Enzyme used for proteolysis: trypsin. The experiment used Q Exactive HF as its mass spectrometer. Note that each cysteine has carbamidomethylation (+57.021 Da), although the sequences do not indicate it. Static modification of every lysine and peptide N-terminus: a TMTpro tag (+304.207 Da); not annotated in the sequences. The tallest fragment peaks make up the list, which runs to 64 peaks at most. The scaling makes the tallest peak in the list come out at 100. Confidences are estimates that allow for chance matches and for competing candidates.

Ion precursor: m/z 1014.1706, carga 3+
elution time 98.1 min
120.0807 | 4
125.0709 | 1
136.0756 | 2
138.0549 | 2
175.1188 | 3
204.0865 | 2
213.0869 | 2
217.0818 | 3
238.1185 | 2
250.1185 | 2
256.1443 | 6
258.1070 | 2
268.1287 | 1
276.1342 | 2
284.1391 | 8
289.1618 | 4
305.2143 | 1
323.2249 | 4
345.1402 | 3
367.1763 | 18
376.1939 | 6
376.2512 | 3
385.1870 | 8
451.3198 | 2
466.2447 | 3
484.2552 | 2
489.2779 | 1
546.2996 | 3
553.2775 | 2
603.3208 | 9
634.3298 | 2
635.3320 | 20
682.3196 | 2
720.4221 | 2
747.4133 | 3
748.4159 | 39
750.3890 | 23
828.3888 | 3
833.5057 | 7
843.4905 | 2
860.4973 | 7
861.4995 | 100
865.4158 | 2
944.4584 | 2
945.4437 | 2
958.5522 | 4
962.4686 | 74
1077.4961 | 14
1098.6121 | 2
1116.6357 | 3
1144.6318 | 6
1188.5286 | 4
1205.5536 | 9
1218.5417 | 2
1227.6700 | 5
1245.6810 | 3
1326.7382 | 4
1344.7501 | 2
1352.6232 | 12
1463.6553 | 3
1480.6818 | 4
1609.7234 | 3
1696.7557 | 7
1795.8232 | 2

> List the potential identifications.
ASGDLLPWTVSEQFQDPDFGGLSGGR
Posterior probability: 99%
Also possible: n/a

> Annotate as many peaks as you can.
861.50 b6
962.47 y10
748.42 b5
750.39 y8
635.33 b4
367.18 internal PWT-H2O
1077.50 y11
1352.62 y13
1205.55 y12
603.32 y7
284.14 internal PW
385.19 internal PWT
833.51 a6
1696.76 y16
376.19 y4
256.14 internal PW-CO
1144.63 b8
1227.67 b9-H2O
1480.68 y14
120.08 immonium F
1326.74 b10-H2O
289.16 y3
1188.53 y12-NH3
958.55 b7
1245.68 b9
345.14 internal SEQ
1609.72 y15
1463.66 y14-NH3
376.25 b1
175.12 y1
546.30 y6
1116.64 a8
217.08 internal SE
865.42 y9
945.44 y10-NH3
720.42 a5
258.11 internal EQ
276.13 internal QF
944.46 y10-H2O
843.49 b6-H2O
484.26 internal PWTV
213.09 internal DP
1795.82 y17
1344.75 b10
305.21 cleaved tag
489.28 y5